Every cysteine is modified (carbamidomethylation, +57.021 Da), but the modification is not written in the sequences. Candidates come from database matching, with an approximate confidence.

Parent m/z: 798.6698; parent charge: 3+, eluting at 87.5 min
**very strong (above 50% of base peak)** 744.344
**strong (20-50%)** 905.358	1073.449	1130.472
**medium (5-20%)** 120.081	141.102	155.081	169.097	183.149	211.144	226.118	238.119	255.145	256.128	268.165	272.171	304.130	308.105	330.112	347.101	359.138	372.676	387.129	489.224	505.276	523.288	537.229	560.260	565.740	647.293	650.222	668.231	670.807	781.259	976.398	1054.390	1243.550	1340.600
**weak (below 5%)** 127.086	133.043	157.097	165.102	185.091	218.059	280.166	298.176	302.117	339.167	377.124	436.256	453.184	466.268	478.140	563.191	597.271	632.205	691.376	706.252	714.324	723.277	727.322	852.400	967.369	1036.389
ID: none found

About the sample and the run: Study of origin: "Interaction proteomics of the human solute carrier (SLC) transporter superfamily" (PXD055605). The origin of the sample is Homo sapiens. Recorded for this sample: strain: HEK 293 Jump In T-REx; material: cells; genotype: overexpression of strep-HA-tagged SLC15A3; treatment: doxycycline induction; dose: 1 µg/mL doxycycline; time: 24 h induction; medium: high-glucose DMEM with 10% FBS; extract: StrepTactin affinity purification. The peptides result from digestion with trypsin. Acquired on Q Exactive with HCD.